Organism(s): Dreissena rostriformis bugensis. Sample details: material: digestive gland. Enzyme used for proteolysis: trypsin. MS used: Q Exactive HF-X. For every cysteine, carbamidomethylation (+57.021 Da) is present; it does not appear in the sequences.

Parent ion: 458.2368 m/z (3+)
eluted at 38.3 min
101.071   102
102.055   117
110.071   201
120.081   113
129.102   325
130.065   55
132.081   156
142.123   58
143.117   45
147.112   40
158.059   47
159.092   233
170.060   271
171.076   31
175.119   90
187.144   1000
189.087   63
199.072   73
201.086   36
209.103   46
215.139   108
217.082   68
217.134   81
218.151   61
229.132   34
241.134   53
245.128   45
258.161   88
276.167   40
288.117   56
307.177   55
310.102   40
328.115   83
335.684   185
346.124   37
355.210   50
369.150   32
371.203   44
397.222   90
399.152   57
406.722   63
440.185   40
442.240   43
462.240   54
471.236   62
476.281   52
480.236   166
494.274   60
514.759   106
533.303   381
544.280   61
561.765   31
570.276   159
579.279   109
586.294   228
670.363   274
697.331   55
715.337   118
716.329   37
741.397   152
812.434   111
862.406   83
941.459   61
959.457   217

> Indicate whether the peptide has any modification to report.
No, there is none to report.

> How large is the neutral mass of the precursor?
Computed: 1371.689 Da. Method: (m/z − 1.00728) × 3.

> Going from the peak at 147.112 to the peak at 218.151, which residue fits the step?
Observed difference: 71.039. Matching residue: alanine (A). Residue mass: 71.037.

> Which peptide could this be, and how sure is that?
WVKPFEGSSHAK
Posterior probability: 99%

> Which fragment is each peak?
ion	m/z
immonium E	102.06
immonium H	110.07
immonium F	120.08
y(1)-H2O	129.10
y(1)	147.11
immonium W	159.09
y(2)	218.15
a(2)	258.16
y(3)	355.21
int(GSSH)	369.15
b(3)-NH3	397.22
y(4)	442.24
y(9)++	480.24
b(4)-NH3	494.27
y(10)++	544.28
y(6)	586.29
y(7)-H2O	697.33
y(7)	715.34
y(8)	862.41
y(9)	959.46
Further peaks fit a co-eluting peptide: TIESEAAHGTVTR, charge 3, m/z 457.90; its peaks: y(1) 175.12, b(2) 215.14, y(2) 276.17, y(4) 476.28, y(5) 533.30, y(6) 670.36, y(7) 741.40, y(8) 812.43